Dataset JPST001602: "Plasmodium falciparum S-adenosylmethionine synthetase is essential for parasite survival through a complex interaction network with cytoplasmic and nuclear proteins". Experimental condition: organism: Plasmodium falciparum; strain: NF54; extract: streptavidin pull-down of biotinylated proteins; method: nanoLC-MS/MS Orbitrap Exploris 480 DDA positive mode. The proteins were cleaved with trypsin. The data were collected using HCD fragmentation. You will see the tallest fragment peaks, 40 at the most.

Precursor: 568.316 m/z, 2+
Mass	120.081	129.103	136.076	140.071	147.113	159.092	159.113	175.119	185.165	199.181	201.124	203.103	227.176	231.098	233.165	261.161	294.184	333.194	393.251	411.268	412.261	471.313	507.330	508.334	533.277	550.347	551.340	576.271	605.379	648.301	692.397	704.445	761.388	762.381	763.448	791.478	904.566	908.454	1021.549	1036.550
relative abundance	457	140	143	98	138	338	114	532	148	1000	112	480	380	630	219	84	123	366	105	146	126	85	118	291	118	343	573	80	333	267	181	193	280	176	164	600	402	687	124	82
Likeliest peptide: ILFIDAEWK selected as M+1
Conf.: 90%
Runners-up: VSWAFGLIDK - 5%
PTMs: none | Share of listed intensity explained: 39% | Stretches of unproven order: A6-E7
Peak assignments for the leading candidate:
199.181: a2
908.454: y7
120.081: Imm-F
227.176: b2
333.194: y2
159.092: Imm-W
761.388: y6
648.301: y5
129.103: y1-H2O
147.113: y1
1021.549: y8
533.277: y4